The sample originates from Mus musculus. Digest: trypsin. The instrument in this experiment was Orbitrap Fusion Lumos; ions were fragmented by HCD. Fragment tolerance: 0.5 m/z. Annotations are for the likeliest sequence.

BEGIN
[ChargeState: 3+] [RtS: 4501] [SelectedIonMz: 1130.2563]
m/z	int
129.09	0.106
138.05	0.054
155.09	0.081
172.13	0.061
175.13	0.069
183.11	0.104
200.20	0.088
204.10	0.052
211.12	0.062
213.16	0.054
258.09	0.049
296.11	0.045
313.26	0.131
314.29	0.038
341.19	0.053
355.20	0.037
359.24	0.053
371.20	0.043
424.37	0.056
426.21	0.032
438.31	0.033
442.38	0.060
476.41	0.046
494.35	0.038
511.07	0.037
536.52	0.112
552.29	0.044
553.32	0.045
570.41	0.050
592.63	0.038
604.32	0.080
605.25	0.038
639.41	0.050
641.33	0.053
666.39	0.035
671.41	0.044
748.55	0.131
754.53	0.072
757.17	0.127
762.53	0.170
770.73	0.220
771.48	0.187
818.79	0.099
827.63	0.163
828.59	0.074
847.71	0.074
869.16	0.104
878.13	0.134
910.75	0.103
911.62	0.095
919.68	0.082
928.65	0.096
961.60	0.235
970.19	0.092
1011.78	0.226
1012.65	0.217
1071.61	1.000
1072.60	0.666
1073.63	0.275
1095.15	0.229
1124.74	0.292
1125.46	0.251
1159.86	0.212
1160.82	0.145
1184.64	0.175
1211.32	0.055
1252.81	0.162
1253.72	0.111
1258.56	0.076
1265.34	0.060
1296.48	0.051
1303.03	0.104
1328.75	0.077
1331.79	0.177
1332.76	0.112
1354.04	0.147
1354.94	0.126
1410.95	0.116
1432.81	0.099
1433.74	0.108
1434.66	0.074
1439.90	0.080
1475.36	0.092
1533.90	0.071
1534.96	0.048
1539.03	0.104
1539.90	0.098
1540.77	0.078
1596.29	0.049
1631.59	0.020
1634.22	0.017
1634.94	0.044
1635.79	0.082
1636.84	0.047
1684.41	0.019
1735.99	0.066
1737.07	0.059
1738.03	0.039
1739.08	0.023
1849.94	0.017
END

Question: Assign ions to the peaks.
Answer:
mz,ion
175.13,y1+ +R
476.41,y4+ +TLS
604.32,y5+ +Q
359.24,y6++ +I
1071.61,y9+ +PEQ
536.52,y9++
1184.64,y10+ +I
1331.79,y11+ +F
1432.81,y12+ +T
1533.90,y13+ +T
1634.94,y14+ +T
1735.99,y15+ +T
1252.81,y21++
1354.04,y23++ +SD
1539.03,y26++ +EQI
200.20,b2+ +QA
313.26,b3+ +L
442.38,b4+ +E
570.41,b5+ +Q
827.63,b14++
878.13,b15++ +T
928.65,b16++ +T
1159.86,b20++
183.11,b2-NH3+
552.29,b5-H2O+
553.32,b5-NH3+
919.68,b16-H2O++
970.19,b17-H2O++
172.13,a2+
605.25,y5+ 13C
1072.60,y9+ 13C
1332.76,y11+ 13C
1433.74,y12+ 13C
1534.96,y13+ 13C
1737.07,y15+ 13C

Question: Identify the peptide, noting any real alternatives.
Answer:
#1 QALEQISDFRNTHITTTTFIPEQIQTLSR (0.99)

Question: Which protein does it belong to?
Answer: Glutamate receptor ionotropic, delta-2 (Grid2, Q61625), residues 914 to 942.